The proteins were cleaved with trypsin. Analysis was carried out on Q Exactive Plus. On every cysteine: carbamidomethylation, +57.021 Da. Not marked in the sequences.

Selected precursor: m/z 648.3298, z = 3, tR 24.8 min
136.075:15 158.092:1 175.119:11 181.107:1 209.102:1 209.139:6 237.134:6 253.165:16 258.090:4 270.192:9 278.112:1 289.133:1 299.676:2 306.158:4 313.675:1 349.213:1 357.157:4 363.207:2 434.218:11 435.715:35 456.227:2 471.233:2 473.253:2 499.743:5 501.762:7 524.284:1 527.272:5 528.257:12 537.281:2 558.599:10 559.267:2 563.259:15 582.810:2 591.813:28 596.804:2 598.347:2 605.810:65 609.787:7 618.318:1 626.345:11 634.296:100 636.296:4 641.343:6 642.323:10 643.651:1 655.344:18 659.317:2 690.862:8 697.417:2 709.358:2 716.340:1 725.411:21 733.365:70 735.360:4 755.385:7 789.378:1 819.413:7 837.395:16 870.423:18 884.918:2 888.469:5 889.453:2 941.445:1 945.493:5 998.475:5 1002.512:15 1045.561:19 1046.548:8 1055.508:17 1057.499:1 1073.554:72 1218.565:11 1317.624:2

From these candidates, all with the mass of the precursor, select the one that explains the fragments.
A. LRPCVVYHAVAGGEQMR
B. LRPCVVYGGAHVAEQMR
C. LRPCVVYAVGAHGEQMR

Answer: B, LRPCVVYGGAHVAEQMR. Count the b and y ions that match: 22 for A, 36 for B and 22 for C.

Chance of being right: 99%
Matched peaks:
136.075: imm. Y
158.092: y1-NH3
175.119: y1
181.107: int(AH-CO)
209.102: int(AH)
209.139: int(HV-CO)
237.134: int(HV)
253.165: b2-NH3
258.090: int(PC)
270.192: b2
278.112: int(YGG)
289.133: y2-NH3
306.158: y2
313.675: b5++
357.157: int(PCV)
363.207: b6++
434.218: y3
435.715: y7++
456.227: int(PCVV)
471.233: y8++
473.253: b8++
499.743: y9++
501.762: b9++
527.272: b4
528.257: y10++
537.281: b10++
558.599: y15+++
563.259: y4
596.804: b11-H2O++
598.347: a5
605.810: b11++
609.787: y11++
626.345: b5
634.296: y5
642.323: parent-H2O+++
655.344: b12++
659.317: y12++
690.862: b13++
697.417: a6
716.340: y6-NH3
725.411: b6
733.365: y6
755.385: b14++
819.413: b15++
837.395: y15++
870.423: y7
888.469: b7
945.493: b8
998.475: y9
1002.512: b9
1045.561: a10
1055.508: y10
1073.554: b10
1218.565: y11
1317.624: y12